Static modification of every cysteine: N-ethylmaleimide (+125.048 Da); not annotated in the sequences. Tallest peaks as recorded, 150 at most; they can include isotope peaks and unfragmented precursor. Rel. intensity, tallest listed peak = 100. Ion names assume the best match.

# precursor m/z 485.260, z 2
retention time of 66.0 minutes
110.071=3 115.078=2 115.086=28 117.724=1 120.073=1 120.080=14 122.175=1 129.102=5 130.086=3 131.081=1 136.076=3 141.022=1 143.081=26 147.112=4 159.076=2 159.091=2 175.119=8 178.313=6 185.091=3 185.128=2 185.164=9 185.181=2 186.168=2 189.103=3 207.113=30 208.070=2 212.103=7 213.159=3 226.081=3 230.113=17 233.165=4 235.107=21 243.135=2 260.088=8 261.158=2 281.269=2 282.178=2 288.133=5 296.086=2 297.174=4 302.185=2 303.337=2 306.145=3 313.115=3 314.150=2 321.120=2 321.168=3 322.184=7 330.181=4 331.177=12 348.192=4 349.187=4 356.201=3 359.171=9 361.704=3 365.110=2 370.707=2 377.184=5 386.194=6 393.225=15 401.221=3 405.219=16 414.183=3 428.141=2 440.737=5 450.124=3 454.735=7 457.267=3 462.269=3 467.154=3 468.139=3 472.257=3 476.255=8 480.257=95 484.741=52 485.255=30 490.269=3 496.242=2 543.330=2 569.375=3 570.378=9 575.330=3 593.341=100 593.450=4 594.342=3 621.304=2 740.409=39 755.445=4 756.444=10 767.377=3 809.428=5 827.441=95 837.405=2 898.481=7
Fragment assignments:
- 175.119: y1 +R
- 322.184: y2 +F
- 393.225: y3 +A
- 480.257: y4 +S
- 593.341: y5 +L
- 297.174: y5 2+
- 740.409: y6 +F
- 370.707: y6 2+
- 827.441: y7 +S
- 898.481: y8 +A
- 143.081: b2 +AA
- 230.113: b3 +S
- 377.184: b4 +F
- 490.269: b5 +L
- 575.330: y5-H2O
- 361.704: y6-H2O 2+
- 809.428: y7-H2O
- 405.219: y7-H2O 2+
- 440.737: y8-H2O 2+
- 212.103: b3-H2O
- 359.171: b4-H2O
- 472.257: b5-H2O
- 115.086: a2
- 349.187: a4
- 462.269: a5
- 476.255: parent-H2O 2+
- 131.081: int. AS-CO
- 159.076: int. AS
- 207.113: int. SF-CO
- 233.165: int. FL-CO
- 235.107: int. SF
- 261.158: int. FL
- 288.133: int. ASF-H2O
- 306.145: int. ASF
- 330.181: int. SFL-H2O
- 348.192: int. SFL
- 120.080: imm. F
- 594.342: y5 iso1
Proposed sequence: AASFLSAFR
Confidence: 0.99
Could also be: nothing close
Backbone bonds with an ion: 8 of 8
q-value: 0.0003
Observed mass: 968.505 Da
Order not fixed by the main ion series: none

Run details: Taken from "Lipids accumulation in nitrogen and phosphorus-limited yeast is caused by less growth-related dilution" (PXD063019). The study's record names Yarrowia lipolytica and Rhodotorula toruloides. Recorded for this sample: strain: IFO0880; material: cells; method: label-free data-dependent acquisition, Orbitrap Fusion Lumos. Protease for the digest: trypsin. Tandem mass spectra were obtained by HCD.